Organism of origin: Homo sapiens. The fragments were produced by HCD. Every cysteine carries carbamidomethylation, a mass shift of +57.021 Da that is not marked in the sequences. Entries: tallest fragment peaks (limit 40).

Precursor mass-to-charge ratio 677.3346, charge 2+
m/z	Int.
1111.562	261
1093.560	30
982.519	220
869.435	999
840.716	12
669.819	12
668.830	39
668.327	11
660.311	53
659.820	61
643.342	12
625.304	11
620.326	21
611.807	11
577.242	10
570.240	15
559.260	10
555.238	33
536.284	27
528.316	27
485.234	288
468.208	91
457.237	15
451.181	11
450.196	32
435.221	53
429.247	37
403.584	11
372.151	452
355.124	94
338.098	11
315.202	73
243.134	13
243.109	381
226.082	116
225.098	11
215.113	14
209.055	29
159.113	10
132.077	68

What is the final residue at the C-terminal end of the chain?
K (lysine).

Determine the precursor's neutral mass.
1352.655 Da, found by subtracting 1.00728 from the m/z and multiplying the difference by 2.

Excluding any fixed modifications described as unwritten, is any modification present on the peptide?
No, none to report.

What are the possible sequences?
1) NQELPEDVNPAK (99%)

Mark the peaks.
mz,ion
215.113,a2
225.098,b2-H2O
226.082,b2-NH3
243.109,b2
243.134,int EL
315.202,y3
355.124,b3-NH3
372.151,b3
429.247,y4
435.221,y8^2
457.237,a4
468.208,b4-NH3
485.234,b4
528.316,y5
555.238,int PEDVN
643.342,y6
668.327,precursor-H2O^2
869.435,y8
982.519,y9
1093.560,y10-H2O
1111.562,y10

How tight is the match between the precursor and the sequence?
Error -1.9 ppm vs. calculated m/z 677.3359.

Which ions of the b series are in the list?
b2, b3 and b4.